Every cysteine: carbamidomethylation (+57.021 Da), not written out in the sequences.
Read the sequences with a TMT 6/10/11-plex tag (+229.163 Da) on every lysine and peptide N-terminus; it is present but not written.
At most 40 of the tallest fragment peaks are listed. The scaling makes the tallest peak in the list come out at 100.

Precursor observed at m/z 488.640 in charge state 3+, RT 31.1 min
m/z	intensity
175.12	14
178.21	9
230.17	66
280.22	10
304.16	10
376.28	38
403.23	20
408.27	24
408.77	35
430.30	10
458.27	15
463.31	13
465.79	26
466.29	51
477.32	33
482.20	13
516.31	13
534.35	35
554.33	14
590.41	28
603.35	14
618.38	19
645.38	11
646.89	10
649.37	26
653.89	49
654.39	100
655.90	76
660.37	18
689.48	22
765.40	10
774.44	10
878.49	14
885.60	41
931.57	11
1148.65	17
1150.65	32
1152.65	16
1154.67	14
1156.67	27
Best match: KLDDASK
Posterior probability: 95%
Modifications: only the fixed ones; Elemental formula: C56[13C]12H117N12[15N]3O19; Source protein: Protein transport protein Sec31A (Sec31a, Q3UPL0); Protein's organism: Mus musculus
Marked peaks: [(230.17, "whole tag"), (376.28, "y1"), (408.27, "b3++"), (463.31, "y2"), (465.79, "b4++"), (534.35, "y3"), (649.37, "y4")]

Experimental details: The specimen is from Mus musculus. Sample details: run type: fraction series; material: liver; genotype: Hlcs floxed; time: 24 h fasted; tmt mix: eGFP-injected control and iCre-injected Hlcs liver knockout; fraction: 7. The sample was digested using trypsin. Mass spectrometer Orbitrap Fusion Lumos, fragmentation HCD.